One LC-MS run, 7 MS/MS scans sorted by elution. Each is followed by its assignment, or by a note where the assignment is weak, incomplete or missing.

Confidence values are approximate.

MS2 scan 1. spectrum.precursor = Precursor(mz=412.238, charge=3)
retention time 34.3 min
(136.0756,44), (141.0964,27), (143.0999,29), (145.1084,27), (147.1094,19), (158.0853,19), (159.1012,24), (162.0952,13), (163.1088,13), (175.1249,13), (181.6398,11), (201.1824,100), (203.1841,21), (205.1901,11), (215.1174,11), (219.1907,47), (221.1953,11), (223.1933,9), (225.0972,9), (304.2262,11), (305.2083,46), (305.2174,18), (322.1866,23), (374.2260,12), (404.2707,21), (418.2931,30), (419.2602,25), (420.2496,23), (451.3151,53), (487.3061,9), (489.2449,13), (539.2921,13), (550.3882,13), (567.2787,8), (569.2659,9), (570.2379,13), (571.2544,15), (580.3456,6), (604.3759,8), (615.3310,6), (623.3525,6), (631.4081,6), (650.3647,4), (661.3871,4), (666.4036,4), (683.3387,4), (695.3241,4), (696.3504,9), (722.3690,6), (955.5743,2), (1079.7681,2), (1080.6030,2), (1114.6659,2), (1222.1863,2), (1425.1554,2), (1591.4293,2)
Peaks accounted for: nothing assigned
First choice: unidentified

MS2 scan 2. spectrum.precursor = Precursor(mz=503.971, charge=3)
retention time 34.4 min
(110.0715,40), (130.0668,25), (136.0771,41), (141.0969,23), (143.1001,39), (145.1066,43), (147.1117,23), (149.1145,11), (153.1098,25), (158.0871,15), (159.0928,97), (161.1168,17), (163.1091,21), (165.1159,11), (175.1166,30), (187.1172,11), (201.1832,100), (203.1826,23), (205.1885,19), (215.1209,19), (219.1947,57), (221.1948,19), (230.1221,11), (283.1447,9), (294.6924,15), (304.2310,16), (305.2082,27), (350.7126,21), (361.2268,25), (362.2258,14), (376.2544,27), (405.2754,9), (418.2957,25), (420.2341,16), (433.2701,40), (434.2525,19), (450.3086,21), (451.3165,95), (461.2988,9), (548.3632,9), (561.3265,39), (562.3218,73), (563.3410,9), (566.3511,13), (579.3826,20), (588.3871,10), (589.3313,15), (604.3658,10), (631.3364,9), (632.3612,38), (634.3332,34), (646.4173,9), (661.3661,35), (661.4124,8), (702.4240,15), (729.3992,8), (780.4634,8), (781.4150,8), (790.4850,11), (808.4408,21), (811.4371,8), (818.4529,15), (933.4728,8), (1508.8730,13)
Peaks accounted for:
451.3165	y(1)
579.3826	y(2)
433.2701	b(1)
561.3265	b(2)
632.3612	b(3)
818.4529	b(4)
405.2754	a(1)
604.3658	a(3)
159.0928	W immonium
First choice: [iTRAQ8plex]-QQAWIQK[iTRAQ8plex] - 0.85; or something else - 0.15
Molecular formula: C55[13C]14H112N18[15N]2O17; Calculated mass: 1508.8925 Da; Matched intensity: 23%; Protein: Cell growth-regulating nucleolar protein (LYAR, Q9NX58); Species: Homo sapiens; Order taken from the database: none

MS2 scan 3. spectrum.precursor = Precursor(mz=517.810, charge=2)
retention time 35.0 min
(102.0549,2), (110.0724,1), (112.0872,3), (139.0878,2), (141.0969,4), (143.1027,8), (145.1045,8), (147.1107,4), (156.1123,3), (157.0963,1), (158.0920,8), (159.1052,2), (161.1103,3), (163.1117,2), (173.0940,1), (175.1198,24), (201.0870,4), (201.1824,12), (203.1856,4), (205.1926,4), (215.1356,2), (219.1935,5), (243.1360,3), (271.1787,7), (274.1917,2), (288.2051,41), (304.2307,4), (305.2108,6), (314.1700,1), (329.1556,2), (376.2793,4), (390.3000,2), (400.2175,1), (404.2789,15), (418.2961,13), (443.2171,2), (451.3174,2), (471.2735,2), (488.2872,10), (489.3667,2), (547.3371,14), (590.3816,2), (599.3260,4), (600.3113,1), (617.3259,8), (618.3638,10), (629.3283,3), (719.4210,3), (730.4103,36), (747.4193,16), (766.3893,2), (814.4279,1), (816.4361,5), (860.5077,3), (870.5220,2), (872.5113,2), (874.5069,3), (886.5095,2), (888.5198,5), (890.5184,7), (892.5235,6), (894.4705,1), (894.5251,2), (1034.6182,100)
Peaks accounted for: nothing assigned
First choice: no reliable match

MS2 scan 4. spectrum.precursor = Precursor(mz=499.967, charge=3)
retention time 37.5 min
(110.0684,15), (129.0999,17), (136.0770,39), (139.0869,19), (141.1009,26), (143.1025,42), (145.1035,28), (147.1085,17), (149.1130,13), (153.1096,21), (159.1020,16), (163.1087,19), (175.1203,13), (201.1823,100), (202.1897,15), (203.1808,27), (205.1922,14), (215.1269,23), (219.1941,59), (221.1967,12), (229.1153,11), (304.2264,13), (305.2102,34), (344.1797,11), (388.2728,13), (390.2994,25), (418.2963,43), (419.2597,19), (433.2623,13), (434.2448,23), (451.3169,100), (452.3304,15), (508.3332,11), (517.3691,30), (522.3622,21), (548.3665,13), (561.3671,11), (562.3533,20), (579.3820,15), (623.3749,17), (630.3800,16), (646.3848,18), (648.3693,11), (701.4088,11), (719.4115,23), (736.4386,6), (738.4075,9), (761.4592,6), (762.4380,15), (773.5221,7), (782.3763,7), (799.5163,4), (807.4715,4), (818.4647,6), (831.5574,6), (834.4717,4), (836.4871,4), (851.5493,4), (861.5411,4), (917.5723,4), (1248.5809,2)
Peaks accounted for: nothing assigned
First choice: none found

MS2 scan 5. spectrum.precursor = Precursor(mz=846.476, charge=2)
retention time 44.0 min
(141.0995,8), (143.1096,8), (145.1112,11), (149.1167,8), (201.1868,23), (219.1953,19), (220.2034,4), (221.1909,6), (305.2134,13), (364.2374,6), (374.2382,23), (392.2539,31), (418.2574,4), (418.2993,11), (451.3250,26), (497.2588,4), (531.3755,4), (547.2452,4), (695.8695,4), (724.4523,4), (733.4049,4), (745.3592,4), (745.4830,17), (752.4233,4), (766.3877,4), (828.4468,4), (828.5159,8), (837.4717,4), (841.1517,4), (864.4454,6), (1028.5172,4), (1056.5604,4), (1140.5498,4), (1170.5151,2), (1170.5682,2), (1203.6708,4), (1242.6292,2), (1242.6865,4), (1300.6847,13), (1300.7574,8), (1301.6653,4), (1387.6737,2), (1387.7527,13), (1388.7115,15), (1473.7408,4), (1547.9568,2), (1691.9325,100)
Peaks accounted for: nothing assigned
First choice: no confident match

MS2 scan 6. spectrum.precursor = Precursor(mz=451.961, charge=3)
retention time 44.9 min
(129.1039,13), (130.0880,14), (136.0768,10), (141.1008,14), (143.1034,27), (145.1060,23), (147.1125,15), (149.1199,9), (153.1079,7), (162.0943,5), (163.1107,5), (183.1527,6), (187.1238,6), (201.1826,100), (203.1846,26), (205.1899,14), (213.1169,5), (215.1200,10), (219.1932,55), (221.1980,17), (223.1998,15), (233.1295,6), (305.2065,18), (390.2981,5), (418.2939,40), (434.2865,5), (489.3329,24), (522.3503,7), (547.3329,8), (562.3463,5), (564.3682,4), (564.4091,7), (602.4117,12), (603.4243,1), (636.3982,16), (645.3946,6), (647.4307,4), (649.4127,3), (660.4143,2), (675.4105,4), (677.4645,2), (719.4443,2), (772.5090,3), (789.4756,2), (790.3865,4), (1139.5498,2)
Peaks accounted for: nothing assigned
First choice: none found

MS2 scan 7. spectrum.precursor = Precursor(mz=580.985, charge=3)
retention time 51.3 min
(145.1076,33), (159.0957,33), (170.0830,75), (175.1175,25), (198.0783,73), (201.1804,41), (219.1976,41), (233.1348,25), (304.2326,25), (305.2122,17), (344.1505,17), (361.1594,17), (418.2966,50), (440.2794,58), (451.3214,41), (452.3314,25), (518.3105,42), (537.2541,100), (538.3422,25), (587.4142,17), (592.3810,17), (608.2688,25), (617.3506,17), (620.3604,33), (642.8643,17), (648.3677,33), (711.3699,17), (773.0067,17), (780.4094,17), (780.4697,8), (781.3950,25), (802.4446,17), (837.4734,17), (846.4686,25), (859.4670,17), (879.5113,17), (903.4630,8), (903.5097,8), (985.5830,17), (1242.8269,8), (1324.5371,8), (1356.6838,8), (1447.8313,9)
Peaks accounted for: nothing assigned
First choice: no reliable match

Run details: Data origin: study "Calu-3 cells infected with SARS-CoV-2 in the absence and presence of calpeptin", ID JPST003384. Sample: Homo sapiens. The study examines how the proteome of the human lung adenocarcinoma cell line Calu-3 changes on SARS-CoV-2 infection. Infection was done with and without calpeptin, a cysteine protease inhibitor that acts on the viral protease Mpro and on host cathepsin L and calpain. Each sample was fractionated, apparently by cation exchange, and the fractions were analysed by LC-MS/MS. Sample details: strain: Calu-3; material: cells. Proteolysis was carried out with trypsin. MS used: TripleTOF 5600.